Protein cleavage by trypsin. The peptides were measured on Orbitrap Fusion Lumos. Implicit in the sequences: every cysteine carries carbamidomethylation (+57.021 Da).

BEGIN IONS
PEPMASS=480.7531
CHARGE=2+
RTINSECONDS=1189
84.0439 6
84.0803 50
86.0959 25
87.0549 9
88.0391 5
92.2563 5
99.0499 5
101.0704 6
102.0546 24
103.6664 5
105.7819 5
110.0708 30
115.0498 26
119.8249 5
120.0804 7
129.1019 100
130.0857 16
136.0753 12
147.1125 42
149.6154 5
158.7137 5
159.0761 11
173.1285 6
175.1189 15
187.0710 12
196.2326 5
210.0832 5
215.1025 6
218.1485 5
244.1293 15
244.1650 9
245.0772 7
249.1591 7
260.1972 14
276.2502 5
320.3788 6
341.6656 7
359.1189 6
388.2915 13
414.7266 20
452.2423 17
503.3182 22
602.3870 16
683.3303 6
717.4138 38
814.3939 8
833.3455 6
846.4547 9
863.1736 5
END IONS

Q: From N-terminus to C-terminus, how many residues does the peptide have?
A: 9 residues long.

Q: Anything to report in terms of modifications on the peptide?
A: Yes, list deamidation on Q3.

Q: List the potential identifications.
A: GGQ[Deamidated]DVDKLK
Est. probability: 0.99

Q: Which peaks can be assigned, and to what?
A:
147.11,y1+
260.20,y2+
388.29,y3+
503.32,y4+
602.39,y5+
717.41,y6+
846.45,y7+
452.24,y8++
115.05,b2+
359.12,b4+
814.39,b8+
129.10,y1-H2O+
130.09,y1-NH3+
414.73,y7-H2O++
87.05,a2+
159.08,int GQ[Deamidated]-CO
187.07,int GQ[Deamidated]
215.10,int DV
244.13,int DK
245.08,int Q[Deamidated]D
84.08,immonium K-NH3
86.10,immonium L/I
88.04,immonium D

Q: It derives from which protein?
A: Small ribosomal subunit protein uS3 (rpsC, A0A1P8JJP2), residues 79 to 87; it is shared, with other genes numbering 1.